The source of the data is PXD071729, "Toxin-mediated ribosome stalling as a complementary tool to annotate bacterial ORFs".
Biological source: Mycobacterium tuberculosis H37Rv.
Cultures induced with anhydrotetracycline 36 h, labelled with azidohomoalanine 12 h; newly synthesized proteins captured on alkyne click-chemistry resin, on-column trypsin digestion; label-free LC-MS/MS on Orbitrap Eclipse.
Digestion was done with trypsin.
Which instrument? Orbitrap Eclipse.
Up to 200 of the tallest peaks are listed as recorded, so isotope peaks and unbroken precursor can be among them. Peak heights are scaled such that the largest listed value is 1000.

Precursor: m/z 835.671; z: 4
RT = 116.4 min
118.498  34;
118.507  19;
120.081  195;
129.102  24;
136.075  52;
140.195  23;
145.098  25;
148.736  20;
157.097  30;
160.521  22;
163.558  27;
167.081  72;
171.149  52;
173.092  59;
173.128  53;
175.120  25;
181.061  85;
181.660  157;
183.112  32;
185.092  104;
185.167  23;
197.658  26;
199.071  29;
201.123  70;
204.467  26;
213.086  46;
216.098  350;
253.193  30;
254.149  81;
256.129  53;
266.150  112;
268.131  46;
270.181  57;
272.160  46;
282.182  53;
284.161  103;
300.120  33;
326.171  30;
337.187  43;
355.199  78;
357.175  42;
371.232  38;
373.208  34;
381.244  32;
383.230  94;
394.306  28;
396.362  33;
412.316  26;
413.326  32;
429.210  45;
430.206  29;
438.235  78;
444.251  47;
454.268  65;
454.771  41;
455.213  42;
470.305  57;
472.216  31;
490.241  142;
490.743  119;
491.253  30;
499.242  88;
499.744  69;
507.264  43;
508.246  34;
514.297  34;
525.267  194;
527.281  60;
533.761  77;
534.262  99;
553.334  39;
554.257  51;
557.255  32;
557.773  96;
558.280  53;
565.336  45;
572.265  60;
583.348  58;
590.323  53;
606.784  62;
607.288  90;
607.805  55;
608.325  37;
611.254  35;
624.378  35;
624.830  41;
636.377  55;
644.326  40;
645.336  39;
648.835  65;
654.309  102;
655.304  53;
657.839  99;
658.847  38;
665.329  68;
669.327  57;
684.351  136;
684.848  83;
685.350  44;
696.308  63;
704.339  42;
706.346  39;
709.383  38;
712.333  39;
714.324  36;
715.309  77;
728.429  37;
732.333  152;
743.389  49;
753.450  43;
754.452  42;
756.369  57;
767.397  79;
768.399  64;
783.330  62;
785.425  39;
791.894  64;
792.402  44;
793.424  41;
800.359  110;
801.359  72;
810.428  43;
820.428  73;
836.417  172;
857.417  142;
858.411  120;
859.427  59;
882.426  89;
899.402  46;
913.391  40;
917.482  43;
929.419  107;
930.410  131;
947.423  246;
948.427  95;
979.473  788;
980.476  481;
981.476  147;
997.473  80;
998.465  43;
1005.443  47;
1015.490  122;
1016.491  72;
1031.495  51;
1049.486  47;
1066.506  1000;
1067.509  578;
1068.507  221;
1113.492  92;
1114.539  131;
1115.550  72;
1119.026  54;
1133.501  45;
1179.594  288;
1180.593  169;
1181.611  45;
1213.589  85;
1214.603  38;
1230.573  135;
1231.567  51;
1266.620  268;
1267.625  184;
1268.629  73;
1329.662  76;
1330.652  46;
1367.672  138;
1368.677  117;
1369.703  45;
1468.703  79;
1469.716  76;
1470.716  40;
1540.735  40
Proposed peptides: {"SQPSTANGGFPSVVVTAVTATTSISPDIESTW[+3.9949]K": "90%"}
PTMs: oxidation to kynurenine on W32; Theoretical neutral mass: 3338.6518 Da; Bond coverage: 18 of 32; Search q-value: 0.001; Protein's organism: Mycobacterium tuberculosis; Precursor neutral mass: 3338.655 Da; Stretches of unproven order: S1-Q2, P3-A6, N7-G9, P11-V13, V15-A20, W32-K33
Fragment assignments: y2 +W[+3.9949]K at 337.187, y3 +T at 438.235, y4 +S at 525.267, y5 +E at 654.309, y6 +I at 767.397, y7 +D at 882.426, y8 +P at 979.473, y8++ at 490.241, y9 +S at 1066.506, y9++ at 533.761, y10 +I at 1179.594, y11 +S at 1266.620, y12 +T at 1367.672, y13 +T at 1468.703, b2 +SQ at 216.098, b6 at 572.265, b9 +NGG at 800.359, b10 +F at 947.423, b13 +PSV at 1230.573, b14 +V at 1329.662, y1-H2O at 129.102, y4-H2O at 507.264, y4-NH3 at 508.246, y9-NH3 at 1049.486, b2-NH3 at 199.071, b6-H2O at 554.257, b9-NH3 at 783.330, b10-H2O at 929.419, b12-H2O at 1113.492, internal-TA-CO at 145.098, internal-PS-CO at 157.097, internal-PS-H2O at 167.081, internal-TA at 173.092, internal-VT-CO at 173.128, internal-VT-H2O at 183.112, internal-PS at 185.092, internal-VT at 201.123, internal-PD at 213.086, internal-VTA-H2O at 254.149, internal-PSV-H2O at 266.150, internal-VTA at 272.160, internal-PSV at 284.161, internal-SPD at 300.120, internal-PDI at 326.171, internal-PSTA at 357.175, internal-VVTA at 371.232, internal-TAVT at 373.208, internal-PSVV at 383.230, internal-PDIE at 455.213, internal-PSVVVT at 583.348, F immonium at 120.081, y8++ 13C at 490.743, y9++ 13C at 534.262, y6 13C at 768.399, b9 13C at 801.359, b10 13C at 948.427, y8 13C at 980.476, y8 13C2 at 981.476, y9 13C at 1067.509, y9 13C2 at 1068.507, y10 13C at 1180.593, b13 13C at 1231.567, y11 13C at 1267.625, y11 13C2 at 1268.629, y12 13C at 1368.677, y13 13C at 1469.716, y13 13C2 at 1470.716